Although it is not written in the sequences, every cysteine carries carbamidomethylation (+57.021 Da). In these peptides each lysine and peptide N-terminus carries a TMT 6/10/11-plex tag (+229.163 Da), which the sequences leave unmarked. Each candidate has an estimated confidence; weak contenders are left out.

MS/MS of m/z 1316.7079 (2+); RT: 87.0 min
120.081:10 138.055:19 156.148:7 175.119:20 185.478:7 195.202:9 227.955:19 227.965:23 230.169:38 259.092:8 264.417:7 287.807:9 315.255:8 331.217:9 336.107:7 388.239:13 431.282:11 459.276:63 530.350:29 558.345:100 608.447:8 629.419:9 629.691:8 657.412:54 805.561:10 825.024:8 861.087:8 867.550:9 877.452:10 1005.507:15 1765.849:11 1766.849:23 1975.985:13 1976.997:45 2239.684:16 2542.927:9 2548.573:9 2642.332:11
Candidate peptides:
1) TGAVVPLPTSVFNDQQVEQAFR 90%
Mods: only the fixed ones
Molecular formula: C115[13C]4H187N30[15N]O36
Calculated monoisotopic mass: 2631.3860 Da
Precursor mass error: +5.8 ppm
Bond coverage: 9 of 21
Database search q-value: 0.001
Protein: Fatty acid synthase (FASN1, B7Z001)
Residues: 1849-1870
Taxon: Drosophila melanogaster
Stretches of unproven order: P6-L7, P8-D14, Q16-F21
Ion assignments:
b4 558.345
b3 459.276
b5 657.412
whole tag 230.169
a4 530.350
y15 isotope 1766.849
y1 175.119
y8 1005.507
y17 1975.985
b2 388.239
a3 431.282
y15 1765.849
F immonium 120.081
y7 877.452
a5 629.419
b7 867.550
b1 331.217

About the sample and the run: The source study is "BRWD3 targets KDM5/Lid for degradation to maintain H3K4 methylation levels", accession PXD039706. Species of origin: Drosophila melanogaster. Protease: trypsin. For these measurements the instrument was Orbitrap Fusion and fragmentation was done by HCD.